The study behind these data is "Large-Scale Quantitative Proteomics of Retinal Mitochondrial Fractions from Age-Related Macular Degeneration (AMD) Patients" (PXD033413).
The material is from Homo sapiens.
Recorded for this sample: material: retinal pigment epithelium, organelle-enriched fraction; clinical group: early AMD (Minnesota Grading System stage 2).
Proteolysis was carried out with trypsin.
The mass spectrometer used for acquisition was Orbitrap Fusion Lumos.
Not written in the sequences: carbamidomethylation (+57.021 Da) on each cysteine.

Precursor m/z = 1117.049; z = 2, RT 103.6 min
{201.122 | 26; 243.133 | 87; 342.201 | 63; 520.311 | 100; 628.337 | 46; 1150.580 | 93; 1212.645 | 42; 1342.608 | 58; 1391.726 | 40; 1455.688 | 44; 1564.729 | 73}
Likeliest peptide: IEVVDINDNAPEFEQPIYK (90%)
Chemical formula: C101H153N23O34; Theoretical neutral mass: 2232.0950 Da; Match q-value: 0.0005; Protein's organism: Homo sapiens; Precursor neutral mass: 2232.083 Da; Stretches of unproven order: I1-E2, V4-I6, N7-A10, P11-Q15, P16-K19
Peak labels:
{201.122 | 26 = ?; 243.133 | 87 = b2; 342.201 | 63 = b3; 520.311 | 100 = y4; 628.337 | 46 = ?; 1150.580 | 93 = y9; 1212.645 | 42 = ?; 1342.608 | 58 = ?; 1391.726 | 40 = ?; 1455.688 | 44 = ?; 1564.729 | 73 = y13}